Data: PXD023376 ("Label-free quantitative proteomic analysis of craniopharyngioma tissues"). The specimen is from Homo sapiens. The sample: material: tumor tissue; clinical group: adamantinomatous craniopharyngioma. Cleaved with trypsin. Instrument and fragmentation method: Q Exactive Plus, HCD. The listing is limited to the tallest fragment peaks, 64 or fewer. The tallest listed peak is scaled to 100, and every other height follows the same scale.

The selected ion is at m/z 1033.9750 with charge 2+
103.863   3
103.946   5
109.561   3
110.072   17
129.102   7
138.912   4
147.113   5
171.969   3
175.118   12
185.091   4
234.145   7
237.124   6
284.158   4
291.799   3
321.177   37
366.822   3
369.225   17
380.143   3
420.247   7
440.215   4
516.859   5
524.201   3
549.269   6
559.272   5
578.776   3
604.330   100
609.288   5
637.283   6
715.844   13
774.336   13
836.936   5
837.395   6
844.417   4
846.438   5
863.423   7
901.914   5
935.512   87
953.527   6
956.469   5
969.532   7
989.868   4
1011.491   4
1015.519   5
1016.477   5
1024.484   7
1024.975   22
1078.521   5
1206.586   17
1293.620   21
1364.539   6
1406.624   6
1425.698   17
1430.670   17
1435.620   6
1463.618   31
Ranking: {"TYDSGIHSGANTC(cam)VPSVSSK": 0.99}
PTMs: carbamidomethylation on C13 | Formula: C85H135N25O33S | Precursor mass error: -1.0 ppm | Matched intensity: 61% | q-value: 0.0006 | Observed mass: 2065.935 Da | Cleavage: one end was not made by the enzyme
Fragment ions:
| m/z | ion |
|---|---|
| 147.113 | y1 |
| 234.145 | y2 |
| 321.177 | y3 |
| 420.247 | y4 |
| 604.330 | y6 |
| 863.423 | y8 |
| 1078.521 | y10 |
| 1206.586 | y12 |
| 1293.620 | y13 |
| 1430.670 | y14 |
| 715.844 | y14^2+ |
| 844.417 | y17^2+ |
| 901.914 | y18^2+ |
| 380.143 | b3 |
| 524.201 | b5 |
| 637.283 | b6 |
| 774.336 | b7 |
| 1364.539 | b13 |
| 1463.618 | b14 |
| 129.102 | y1-H2O |
| 237.124 | a2 |
| 609.288 | a6 |
| 1435.620 | a14 |
| 1024.975 | precursor-H2O^2+ |
| 185.091 | internal-PS |
| 284.158 | internal-VPS |
| 110.072 | Imm-H |